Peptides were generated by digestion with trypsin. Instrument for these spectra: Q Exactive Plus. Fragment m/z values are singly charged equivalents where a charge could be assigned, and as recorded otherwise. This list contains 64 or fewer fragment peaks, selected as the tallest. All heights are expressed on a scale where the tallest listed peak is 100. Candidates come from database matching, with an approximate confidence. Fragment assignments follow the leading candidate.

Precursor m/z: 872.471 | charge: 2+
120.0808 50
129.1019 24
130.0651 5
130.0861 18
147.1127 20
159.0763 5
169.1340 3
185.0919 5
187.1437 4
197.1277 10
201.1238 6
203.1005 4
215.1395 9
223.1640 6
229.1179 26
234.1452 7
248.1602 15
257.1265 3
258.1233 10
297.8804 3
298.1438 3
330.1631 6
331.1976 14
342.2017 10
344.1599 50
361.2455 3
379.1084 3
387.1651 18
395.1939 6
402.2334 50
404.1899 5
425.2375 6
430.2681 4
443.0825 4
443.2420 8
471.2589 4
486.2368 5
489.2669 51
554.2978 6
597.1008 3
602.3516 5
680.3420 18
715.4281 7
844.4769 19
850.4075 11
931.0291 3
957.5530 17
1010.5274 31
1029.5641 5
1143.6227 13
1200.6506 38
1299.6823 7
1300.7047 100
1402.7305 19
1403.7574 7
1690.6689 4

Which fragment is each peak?
- 129.1019: y1-H2O
- 130.0861: y1-NH3
- 147.1127: y1
- 159.0763: internal-TG
- 185.0919: internal-SP
- 187.1437: internal-IT-CO
- 197.1277: internal-IT-H2O
- 201.1238: a2
- 203.1005: internal-TT
- 215.1395: internal-IT
- 229.1179: b2
- 234.1452: y2
- 330.1631: internal-DIT
- 342.2017: b3
- 402.2334: y4
- 425.2375: b4-H2O
- 443.2420: b4
- 471.2589: y5-H2O
- 489.2669: y5
- 602.3516: y6
- 715.4281: y7
- 844.4769: y8
- 957.5530: y9
- 1143.6227: y11
- 1200.6506: y12
- 1402.7305: y14

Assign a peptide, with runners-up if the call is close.
LDITTGDALEIISPASK
ID confidence: very strong, 99%

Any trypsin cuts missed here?
No, none.

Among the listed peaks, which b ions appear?
b2, b3 and b4.